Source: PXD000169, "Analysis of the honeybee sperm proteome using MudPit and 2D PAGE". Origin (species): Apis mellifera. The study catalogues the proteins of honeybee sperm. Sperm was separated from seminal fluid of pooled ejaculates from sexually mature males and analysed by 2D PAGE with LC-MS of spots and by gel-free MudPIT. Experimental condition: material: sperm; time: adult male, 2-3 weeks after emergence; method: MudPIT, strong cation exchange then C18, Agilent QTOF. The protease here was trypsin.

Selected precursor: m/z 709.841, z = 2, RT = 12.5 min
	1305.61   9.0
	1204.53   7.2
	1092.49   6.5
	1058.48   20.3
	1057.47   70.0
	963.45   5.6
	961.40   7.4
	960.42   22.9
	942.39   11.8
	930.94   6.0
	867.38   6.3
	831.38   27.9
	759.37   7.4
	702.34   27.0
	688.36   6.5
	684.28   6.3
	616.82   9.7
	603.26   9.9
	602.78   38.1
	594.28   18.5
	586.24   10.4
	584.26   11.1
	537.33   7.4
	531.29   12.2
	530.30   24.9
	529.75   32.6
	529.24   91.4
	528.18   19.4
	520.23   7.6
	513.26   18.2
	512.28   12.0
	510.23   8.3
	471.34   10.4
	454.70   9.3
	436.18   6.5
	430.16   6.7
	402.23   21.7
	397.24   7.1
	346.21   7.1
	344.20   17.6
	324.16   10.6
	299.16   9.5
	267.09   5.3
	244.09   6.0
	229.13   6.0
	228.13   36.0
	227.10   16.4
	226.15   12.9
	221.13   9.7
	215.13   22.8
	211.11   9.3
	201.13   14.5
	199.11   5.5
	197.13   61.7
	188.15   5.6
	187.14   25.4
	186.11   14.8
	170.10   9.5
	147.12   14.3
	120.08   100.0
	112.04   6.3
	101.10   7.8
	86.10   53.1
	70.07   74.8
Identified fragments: imm. P at 70.07, imm. L/I at 86.10, imm. K at 101.10, imm. F at 120.08, y1+ at 147.12, a2+ at 187.14, a2+ isotope at 188.15, b2-H2O+ at 197.13, int. PT at 199.11, b2+ at 215.13, int. PE at 227.10, int. DQ at 244.09, b3-H2O+ at 344.20, y4+ at 402.23, y5-H2O+ at 512.28, y5-NH3+ at 513.26, y10-H2O++ at 520.23, y10++ at 529.24, y10++ isotope at 529.75, y5+ at 530.30, y11-NH3++ at 594.28, y11++ at 602.78, y7+ at 702.34, y8+ at 831.38, y9-H2O+ at 942.39, y9+ at 960.42, y10+ at 1057.47, y10+ isotope at 1058.48, y11+ at 1204.53, y12+ at 1305.61
Leading candidate: ITFPEEGDQGPTK - firm
Modifications: none
Molecular formula: C62H95N15O23
Calculated monoisotopic mass: 1417.6725 Da
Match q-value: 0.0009
Source protein: DnaJ homolog subfamily B member 13-like (727642, A0A7M7G2Z9)